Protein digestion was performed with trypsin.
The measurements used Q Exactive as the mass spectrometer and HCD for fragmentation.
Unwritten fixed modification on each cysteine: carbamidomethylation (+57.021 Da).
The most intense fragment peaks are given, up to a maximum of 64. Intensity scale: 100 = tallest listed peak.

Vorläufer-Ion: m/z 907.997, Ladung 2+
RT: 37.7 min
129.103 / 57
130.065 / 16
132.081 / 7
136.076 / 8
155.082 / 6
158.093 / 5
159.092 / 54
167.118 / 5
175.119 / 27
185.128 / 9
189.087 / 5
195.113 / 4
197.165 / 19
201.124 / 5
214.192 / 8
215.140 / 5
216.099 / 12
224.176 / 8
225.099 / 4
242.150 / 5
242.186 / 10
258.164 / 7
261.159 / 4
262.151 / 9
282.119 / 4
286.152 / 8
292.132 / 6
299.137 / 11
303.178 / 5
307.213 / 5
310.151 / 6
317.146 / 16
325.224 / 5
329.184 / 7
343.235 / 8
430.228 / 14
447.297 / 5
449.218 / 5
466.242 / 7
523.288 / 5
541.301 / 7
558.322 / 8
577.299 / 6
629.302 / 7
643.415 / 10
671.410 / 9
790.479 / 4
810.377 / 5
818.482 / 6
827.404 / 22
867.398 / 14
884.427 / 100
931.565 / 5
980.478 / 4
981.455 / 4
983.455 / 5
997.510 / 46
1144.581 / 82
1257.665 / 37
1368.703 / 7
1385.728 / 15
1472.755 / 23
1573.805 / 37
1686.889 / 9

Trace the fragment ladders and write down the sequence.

The 2+ precursor ion, m/z 907.997, has neutral mass 1813.979 Da.

y series, C-terminal residue first, counted from water plus a proton (19.018):
y1 175.119: +156.101 = R
y2 303.178: +128.059 = Q
y3 466.242: +163.064 = Y
y4 629.302: +163.060 = Y
y6 827.404: +198.102 = maybe P + T; order not shown
y7 884.427: +57.023 = G
y8 997.510: +113.083 = L/I
y9 1144.581: +147.071 = F
y10 1257.665: +113.084 = L/I
y11 1385.728: +128.063 = Q
y12 1472.755: +87.027 = S
y13 1573.805: +101.050 = T
y14 1686.889: +113.084 = L/I
Beyond the last y ion, up to the whole peptide (MH+): 128.10 = K

b series, read from the N-terminus, beginning at a proton (1.007):
b2 242.186: +241.179 = maybe K + L/I; order not shown
b3 343.235: +101.049 = T
b5 558.322: +215.087 = maybe N + T, or Q + S; order not shown
b6 671.410: +113.088 = L/I
b7 818.482: +147.072 = F
b8 931.565: +113.083 = L/I

Sequence with mass gaps: KLTSQLFLG<198.102>YYQR. L stands for leucine or isoleucine, which have the same mass.

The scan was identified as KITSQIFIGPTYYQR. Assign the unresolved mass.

Gap 198.102 -> PT (198.100)
Calculated mass 1813.973 Da; observed 1813.979 Da.

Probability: 99%
Assignments:
mz,ion
136.076,Imm-Y
155.082,internal-GP
158.093,y(1)-NH3
175.119,y(1)
189.087,internal-TS
214.192,a(2)
215.140,internal-IT
216.099,internal-SQ
224.176,b(2)-H2O
242.150,internal-QI
242.186,b(2)
261.159,internal-IF
286.152,y(2)-NH3
292.132,internal-YQ
299.137,internal-TSQ-H2O
303.178,y(2)
317.146,internal-TSQ
325.224,b(3)-H2O
329.184,internal-SQI
343.235,b(3)
430.228,internal-ITSQ
449.218,y(3)-NH3
466.242,y(3)
541.301,b(5)-NH3
558.322,b(5)
629.302,y(4)
643.415,a(6)
671.410,b(6)
790.479,a(7)
810.377,y(6)-NH3
818.482,b(7)
827.404,y(6)
867.398,y(7)-NH3
884.427,y(7)
931.565,b(8)
980.478,y(8)-NH3
997.510,y(8)
1144.581,y(9)
1257.665,y(10)
1368.703,y(11)-NH3
1385.728,y(11)
1472.755,y(12)
1573.805,y(13)
1686.889,y(14)